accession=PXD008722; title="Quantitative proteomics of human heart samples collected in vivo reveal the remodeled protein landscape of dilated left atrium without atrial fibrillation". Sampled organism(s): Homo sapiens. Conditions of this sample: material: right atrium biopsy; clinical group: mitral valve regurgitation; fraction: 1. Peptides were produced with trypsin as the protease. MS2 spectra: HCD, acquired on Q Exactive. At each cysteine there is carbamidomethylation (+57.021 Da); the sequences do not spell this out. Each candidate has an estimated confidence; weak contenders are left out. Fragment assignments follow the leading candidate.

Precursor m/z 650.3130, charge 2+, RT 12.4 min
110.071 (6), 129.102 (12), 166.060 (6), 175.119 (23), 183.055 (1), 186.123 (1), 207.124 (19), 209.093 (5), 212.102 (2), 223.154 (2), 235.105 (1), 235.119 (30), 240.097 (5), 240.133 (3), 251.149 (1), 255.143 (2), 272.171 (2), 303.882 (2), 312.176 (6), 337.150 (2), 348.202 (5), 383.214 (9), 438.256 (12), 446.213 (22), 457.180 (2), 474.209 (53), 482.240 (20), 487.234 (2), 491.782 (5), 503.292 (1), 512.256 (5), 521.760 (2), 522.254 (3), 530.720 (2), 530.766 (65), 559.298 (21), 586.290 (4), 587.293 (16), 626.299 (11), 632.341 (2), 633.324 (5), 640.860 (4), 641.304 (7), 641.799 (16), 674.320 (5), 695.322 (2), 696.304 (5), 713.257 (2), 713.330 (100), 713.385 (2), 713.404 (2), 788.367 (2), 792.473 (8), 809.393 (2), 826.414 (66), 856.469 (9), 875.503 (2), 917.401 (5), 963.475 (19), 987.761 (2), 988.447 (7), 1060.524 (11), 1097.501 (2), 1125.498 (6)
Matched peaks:
175.119	y1
312.176	y2
383.214	y3
512.256	y4
626.299	y5
713.330	y6
826.414	y7
963.475	y8
482.240	y8++
1060.524	y9
530.766	y9++
240.097	b2
337.150	b3
474.209	b4
587.293	b5
674.320	b6
788.367	b7
917.401	b8
988.447	b9
1125.498	b10
695.322	y6-H2O
696.304	y6-NH3
809.393	y7-NH3
521.760	y9-H2O++
522.254	y9-NH3++
457.180	b4-NH3
212.102	a2
446.213	a4
559.298	a5
641.304	parent-H2O++
641.799	parent-NH3++
207.124	int(PH-CO)
223.154	int(HI-CO)
235.119	int(PH)
251.149	int(HI)
348.202	int(PHI)
110.071	Imm-H
Candidate peptides:
  [-17.0265]-QQPHISNEAHR, firm, 99%
Modifications: cyclisation to pyroglutamate on the N-terminus; Elemental formula: C54H82N20O18; Calculated monoisotopic mass: 1298.6116 Da; Error: -0.1 ppm; Matched intensity: 85%; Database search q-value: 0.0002; From protein: Protein TANC1 (TANC1, Q9C0D5); Location: 1834-1844; Measured neutral mass: 1298.611 Da